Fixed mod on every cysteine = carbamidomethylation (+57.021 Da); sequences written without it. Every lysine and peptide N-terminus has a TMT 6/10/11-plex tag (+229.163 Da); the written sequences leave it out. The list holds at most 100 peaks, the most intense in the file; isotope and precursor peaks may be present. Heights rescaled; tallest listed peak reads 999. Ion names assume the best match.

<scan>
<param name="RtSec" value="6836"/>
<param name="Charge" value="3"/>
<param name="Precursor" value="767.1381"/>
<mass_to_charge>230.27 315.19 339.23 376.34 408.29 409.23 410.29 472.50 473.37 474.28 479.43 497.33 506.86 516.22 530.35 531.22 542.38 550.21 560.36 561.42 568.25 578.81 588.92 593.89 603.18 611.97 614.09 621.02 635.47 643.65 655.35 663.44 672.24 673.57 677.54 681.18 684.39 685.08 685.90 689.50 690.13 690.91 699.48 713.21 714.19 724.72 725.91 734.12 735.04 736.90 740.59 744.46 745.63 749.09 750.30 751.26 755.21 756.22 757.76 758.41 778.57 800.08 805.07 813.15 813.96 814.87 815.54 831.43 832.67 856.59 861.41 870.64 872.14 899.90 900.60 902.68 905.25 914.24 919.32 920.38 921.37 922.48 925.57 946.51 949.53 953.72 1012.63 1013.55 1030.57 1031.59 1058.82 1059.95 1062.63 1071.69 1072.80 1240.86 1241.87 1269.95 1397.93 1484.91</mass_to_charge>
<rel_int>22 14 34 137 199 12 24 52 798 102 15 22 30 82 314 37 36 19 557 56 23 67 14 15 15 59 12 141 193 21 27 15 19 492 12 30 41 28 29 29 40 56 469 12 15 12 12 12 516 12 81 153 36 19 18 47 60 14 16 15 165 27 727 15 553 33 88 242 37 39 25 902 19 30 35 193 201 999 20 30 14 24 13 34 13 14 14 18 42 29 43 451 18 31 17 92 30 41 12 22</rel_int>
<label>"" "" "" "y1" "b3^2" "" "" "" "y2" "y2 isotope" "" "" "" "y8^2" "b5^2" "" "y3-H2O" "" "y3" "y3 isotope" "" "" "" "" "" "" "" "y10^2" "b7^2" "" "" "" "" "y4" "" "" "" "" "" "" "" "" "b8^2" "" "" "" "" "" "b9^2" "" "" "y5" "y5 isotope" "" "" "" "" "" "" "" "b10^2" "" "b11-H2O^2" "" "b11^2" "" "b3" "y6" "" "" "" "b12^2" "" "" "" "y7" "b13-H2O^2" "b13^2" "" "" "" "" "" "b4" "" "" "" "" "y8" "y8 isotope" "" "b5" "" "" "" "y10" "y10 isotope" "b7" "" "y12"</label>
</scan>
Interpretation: KIDMIPLQASALSPK - confident
Elemental formula: C96[13C]12H186N21[15N]3O27S
Intensity explained: 84%
Protein match: Phosphatidylinositol phosphate kinase (PAPYR_7422, A0ABQ8UEF2)
Organism: Paratrimastix pyriformis
Precursor neutral mass: 2298.392 Da
Residues whose order the peaks leave open: K1-D3, P6-L7

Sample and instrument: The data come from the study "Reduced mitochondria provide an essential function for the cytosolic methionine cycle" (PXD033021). Sample from Paratrimastix pyriformis. Recorded for this sample: material: cells; tmt channels: differential centrifugation subcellular fractions (LOPIT). Proteolysis: trypsin. Acquisition: CID on Orbitrap Fusion. Expect fragment mass errors of up to 0.5 m/z.